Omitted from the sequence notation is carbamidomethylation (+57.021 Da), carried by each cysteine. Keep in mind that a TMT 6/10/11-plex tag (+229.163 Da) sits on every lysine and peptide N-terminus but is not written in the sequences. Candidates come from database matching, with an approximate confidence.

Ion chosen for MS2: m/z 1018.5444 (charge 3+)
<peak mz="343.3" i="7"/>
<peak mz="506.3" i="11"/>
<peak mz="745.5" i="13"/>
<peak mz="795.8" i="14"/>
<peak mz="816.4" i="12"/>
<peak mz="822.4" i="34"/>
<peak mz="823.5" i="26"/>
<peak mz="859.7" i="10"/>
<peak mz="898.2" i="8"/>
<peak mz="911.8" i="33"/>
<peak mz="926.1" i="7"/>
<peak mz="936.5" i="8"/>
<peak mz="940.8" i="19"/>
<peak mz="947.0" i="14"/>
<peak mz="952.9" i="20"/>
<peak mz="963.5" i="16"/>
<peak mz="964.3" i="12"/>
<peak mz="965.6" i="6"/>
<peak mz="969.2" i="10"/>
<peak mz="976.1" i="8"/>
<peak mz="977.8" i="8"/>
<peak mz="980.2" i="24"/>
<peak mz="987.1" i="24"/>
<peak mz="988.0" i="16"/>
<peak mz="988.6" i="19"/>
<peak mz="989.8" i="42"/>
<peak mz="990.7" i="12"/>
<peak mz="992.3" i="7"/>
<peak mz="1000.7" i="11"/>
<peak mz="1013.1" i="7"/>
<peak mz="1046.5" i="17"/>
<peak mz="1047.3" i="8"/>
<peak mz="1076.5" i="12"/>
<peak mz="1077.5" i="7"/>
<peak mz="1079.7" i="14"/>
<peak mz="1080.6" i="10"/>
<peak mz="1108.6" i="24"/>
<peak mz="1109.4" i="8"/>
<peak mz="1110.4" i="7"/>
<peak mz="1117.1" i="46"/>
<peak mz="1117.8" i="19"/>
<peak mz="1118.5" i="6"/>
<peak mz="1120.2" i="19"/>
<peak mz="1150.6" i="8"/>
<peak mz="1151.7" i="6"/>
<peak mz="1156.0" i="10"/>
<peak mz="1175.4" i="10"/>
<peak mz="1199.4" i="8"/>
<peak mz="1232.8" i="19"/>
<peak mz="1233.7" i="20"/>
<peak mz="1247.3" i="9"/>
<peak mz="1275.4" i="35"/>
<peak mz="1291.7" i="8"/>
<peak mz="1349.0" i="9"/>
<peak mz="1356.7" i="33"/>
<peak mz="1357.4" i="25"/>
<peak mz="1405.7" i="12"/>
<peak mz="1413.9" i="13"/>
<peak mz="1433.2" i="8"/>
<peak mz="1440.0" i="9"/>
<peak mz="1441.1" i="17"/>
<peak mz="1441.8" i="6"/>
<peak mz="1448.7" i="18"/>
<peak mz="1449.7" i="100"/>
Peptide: LYGSGDQEAWQKGVLFASGQNLAR
Probability: 99%
Elemental formula: C131[13C]8H215N35[15N]2O40; Theoretical neutral mass: 3052.6136 Da; Error: -0.7 ppm; Share of listed intensity explained: 38%; Backbone bonds with an ion: 12 of 23; From protein: Cytosol aminopeptidase (LAP3, P28838); Location: 177-200; Organism: Homo sapiens; Observed mass: 3052.611 Da
Assignments: 343.3: b1, 506.3: b2, 745.5: y7, 795.8: y13^2, 816.4: y8, 822.4: b6, 859.7: y14^2, 911.8: b12^2, 952.9: y15^2, 963.5: y9, 964.3: y9+i, 989.8: b14^2, 1046.5: b15^2, 1076.5: y10, 1077.5: y10+i, 1079.7: b8, 1080.6: b8+i, 1117.1: y18^2, 1150.6: b9, 1151.7: b9+i, 1232.8: y12, 1356.7: y23^2

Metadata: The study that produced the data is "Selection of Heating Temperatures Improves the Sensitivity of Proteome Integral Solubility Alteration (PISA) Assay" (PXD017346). The sample derives from Homo sapiens. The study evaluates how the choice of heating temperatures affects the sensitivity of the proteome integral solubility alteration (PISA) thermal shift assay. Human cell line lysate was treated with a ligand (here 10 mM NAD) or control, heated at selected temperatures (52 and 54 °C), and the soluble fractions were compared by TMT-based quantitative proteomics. The sample: material: cell line lysate. Protease used: trypsin. Fragment spectra were generated by CID and measured on Orbitrap Fusion. Expect fragment mass errors of up to 0.5 m/z.